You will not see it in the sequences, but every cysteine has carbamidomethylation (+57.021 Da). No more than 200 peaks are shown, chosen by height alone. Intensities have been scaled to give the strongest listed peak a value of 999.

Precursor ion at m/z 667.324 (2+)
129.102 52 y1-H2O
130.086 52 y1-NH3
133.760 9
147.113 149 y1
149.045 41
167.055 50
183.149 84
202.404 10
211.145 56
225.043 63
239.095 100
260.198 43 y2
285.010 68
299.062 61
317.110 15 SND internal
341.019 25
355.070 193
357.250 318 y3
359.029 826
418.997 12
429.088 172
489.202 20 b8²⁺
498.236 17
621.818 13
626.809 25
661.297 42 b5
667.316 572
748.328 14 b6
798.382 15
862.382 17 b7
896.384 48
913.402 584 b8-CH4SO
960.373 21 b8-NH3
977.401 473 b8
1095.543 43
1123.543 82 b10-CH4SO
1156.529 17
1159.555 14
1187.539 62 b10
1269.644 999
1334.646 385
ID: RM[Oxidation]EEVSNDPIK [confident]
PTMs: oxidation on M2 | Molecular formula: C54H92N16O21S | Bond coverage: 6 of 10 | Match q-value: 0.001 | Source protein: Heterogeneous nuclear ribonucleoprotein U-like protein 1 (LOC113505054, A0A7E5WSU1) | Protein positions: 350-360 | Precursor neutral mass: 1332.633 Da

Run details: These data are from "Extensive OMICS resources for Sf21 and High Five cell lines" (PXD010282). Species listed for the study: Spodoptera frugiperda and Trichoplusia ni. Conditions of this sample: strain: High Five; material: cells; extract: tryptic peptides, high pH reversed-phase prefractionated; method: MaxQuant Andromeda peak list, HCD FTMS. The digesting enzyme was trypsin. Fragment m/z values are singly charged equivalents where a charge could be assigned, and as recorded otherwise.